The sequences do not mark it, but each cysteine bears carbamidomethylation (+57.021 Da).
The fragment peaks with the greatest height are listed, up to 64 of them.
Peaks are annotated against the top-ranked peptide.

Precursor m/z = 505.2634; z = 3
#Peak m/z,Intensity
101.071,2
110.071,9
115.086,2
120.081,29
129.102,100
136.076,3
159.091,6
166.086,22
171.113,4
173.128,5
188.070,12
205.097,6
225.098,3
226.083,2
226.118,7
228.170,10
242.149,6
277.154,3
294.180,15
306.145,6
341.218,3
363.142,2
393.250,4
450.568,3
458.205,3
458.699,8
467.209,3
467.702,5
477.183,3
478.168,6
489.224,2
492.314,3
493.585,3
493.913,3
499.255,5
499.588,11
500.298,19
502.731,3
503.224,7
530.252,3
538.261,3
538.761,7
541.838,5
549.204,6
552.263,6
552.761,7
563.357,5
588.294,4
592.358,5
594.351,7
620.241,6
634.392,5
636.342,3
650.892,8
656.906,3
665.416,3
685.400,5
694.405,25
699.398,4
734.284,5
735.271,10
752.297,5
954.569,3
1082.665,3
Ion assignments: y1 +F (166.09); y2 +K (294.18); y3 +V (393.25); y4 +V (492.31); y5 +A (563.36); y6 +A (634.39); y12(2+) (636.34); b7 (752.30); y2-NH3 (277.15); b2-H2O (225.10); b2-NH3 (226.08); b3-NH3 (363.14); b4-H2O (477.18); b4-NH3 (478.17); b5-NH3 (549.20); b6-NH3 (620.24); b7-H2O (734.28); b7-NH3 (735.27); b9-H2O(2+) (467.21); b9-NH3(2+) (467.70); b10-H2O(2+) (502.73); b10-NH3(2+) (503.22); b11-H2O(2+) (552.26); b11-NH3(2+) (552.76); a1 (101.07); prec-H2O(3+) (499.26); prec-NH3(3+) (499.59); internal AAV (242.15); internal AAVV (341.22); imm(H) (110.07); imm(F) (120.08)
Proposed sequence: QNHDAADKAAVVKF
Match confidence: 99%
Runners-up: -
Monoisotopic mass: 1512.7685 Da
Precursor error: -0.1 ppm
Share of listed intensity explained: 42%
Source protein: Heterogeneous nuclear ribonucleoprotein A0 (HNRNPA0, Q13151)
Species: Homo sapiens
Measured neutral mass: 1512.768 Da

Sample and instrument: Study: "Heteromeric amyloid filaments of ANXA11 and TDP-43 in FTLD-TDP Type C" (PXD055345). This one is from Homo sapiens. Sample conditions: material: prefrontal cortex, sarkosyl-insoluble filament extract; clinical group: FTLD-TDP type C; extract: sarkosyl-insoluble, chymotrypsin digest; fraction: 3. The proteins had been digested by chymotrypsin. The mass spectrometer used was Q Exactive Plus, with HCD as the fragmentation method.